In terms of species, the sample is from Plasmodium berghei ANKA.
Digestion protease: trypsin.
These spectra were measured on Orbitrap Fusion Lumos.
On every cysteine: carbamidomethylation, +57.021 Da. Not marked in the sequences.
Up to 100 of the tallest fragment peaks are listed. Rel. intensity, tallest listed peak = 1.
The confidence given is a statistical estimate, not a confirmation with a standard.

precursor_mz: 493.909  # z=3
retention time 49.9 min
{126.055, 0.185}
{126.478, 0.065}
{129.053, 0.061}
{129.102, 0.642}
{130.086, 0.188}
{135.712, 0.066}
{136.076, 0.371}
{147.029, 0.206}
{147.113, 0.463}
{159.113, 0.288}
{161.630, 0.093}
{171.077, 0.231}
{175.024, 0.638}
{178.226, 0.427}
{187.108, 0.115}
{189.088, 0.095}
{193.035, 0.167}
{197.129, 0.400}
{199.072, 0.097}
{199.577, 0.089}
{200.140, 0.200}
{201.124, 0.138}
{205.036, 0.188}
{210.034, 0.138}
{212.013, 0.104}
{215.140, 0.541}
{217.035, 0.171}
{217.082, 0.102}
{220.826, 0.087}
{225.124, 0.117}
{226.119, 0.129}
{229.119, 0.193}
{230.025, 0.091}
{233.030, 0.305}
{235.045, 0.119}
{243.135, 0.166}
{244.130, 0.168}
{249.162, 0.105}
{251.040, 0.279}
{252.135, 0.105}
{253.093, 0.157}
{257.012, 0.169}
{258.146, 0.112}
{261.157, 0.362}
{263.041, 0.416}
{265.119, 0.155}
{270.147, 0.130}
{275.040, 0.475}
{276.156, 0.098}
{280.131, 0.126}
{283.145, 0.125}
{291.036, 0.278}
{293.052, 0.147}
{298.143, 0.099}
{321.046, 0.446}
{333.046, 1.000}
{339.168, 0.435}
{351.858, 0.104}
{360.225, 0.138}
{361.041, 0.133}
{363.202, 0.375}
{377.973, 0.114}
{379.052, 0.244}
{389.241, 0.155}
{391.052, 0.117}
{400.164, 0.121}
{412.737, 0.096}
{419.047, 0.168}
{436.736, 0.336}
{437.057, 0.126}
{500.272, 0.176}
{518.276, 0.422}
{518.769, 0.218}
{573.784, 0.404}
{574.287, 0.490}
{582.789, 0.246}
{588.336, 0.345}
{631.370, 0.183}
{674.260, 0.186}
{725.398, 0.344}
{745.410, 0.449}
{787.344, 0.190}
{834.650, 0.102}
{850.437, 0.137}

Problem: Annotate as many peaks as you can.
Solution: 129.102 y1-H2O; 130.086 y1-NH3; 136.076 Imm-Y; 147.113 y1; 189.088 a2; 199.072 b2-H2O; 217.082 b2; 244.130 y2-NH3; 261.157 y2; 298.143 b3-H2O; 360.225 y3; 363.202 y6++; 400.164 int. FHD; 436.736 y7++; 573.784 y9-H2O++; 574.287 y9-H2O++ 13C; 582.789 y9++; 588.336 y5; 725.398 y6

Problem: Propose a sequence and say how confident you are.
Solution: ESVEYFHDIVNK
Estimated confidence: 99%

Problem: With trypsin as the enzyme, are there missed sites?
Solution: There are none.

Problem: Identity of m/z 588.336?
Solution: Ion y5 is the peak at m/z 588.336: the last 5 residues (DIVNK), charge 1+.